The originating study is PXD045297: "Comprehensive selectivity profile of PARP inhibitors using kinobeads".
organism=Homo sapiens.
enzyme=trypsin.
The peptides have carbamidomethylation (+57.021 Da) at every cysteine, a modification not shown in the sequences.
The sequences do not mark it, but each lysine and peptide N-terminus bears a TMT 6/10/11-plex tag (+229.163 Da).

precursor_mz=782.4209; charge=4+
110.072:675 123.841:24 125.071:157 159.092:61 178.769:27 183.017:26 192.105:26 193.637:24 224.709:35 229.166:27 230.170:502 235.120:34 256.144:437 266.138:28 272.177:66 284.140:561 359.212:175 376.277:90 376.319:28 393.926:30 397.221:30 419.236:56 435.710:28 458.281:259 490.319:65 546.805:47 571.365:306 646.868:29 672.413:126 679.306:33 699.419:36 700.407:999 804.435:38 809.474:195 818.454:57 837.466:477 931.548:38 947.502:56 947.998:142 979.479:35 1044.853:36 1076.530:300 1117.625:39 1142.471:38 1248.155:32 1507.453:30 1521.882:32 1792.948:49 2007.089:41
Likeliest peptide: EVLEHPWITANSSKPSNCQNK (prob. 99%)
Modified residues: only the fixed ones
Calculated monoisotopic mass: 3125.6537 Da
Precursor mass error: +0.3 ppm
Share of listed intensity explained: 83%
Cleavages seen: 13 of 20
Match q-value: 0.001
Source protein: Aurora kinase A (AURKA, O14965)
Protein positions: 376-396
Species: Homo sapiens
Observed mass: 3125.654 Da
Ion assignments: 110.072 Imm-H | 159.092 Imm-W | 230.170 whole tag | 235.120 int. HP | 256.144 int. PW-CO | 284.140 int. PW | 359.212 b1 | 376.277 y1 | 397.221 int. PWI | 419.236 b5 2+ | 458.281 b2 | 490.319 y2 | 571.365 b3 | 672.413 a4 | 700.407 b4 | 804.435 y10 2+ | 809.474 a5 | 837.466 b5 | 947.502 y13 2+ | 979.479 y6 | 1076.530 y7 | 1792.948 y12 | 2007.089 y14